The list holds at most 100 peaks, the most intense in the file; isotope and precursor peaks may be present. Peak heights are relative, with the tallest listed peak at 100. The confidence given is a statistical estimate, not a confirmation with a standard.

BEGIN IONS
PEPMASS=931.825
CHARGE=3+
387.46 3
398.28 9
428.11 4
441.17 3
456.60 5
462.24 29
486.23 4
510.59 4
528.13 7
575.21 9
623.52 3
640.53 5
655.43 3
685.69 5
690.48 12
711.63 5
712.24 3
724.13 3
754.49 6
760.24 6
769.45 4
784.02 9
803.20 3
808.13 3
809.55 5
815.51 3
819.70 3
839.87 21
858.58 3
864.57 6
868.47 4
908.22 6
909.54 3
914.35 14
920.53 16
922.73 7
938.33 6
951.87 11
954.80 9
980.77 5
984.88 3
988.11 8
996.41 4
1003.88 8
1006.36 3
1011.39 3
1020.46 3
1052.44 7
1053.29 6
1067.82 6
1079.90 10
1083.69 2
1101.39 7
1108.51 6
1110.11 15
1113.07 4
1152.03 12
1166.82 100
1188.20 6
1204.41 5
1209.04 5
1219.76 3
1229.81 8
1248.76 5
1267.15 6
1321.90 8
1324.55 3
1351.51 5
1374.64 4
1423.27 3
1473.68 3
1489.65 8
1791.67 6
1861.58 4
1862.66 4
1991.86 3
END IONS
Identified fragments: y4 at 462.24; y5 at 575.21; b6-NH3 at 623.52; b6 at 640.53; y6 at 690.48; b7 at 754.49; b16++ at 839.87; y17++ at 920.53; b18-H2O++ at 922.73; b9 at 954.80; b11 at 1108.51; b21++ at 1110.11; b22++ at 1166.82; y11 at 1229.81
Putative peptide: QVIDALNAEGPDIDIILAEIDLPM(ox)AK (98%)
Modified residues: oxidation on M24
Intensity explained: 44%
Bond coverage: 9 of 25
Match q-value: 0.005
Order not shown by the fragments: Q1-L6, A8-E9, G10-P11, D12-I15, L17-I20, P23-K26

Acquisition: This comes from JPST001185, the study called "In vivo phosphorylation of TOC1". The sample derives from Arabidopsis thaliana. The sample: material: leaf; extract: anti-Myc immunoprecipitate, SDS-PAGE gel band. Peptides were produced with trypsin as the protease. Analysis was carried out on LTQ Orbitrap. Fragments were measured at unit resolution, so match them within 0.5 m/z.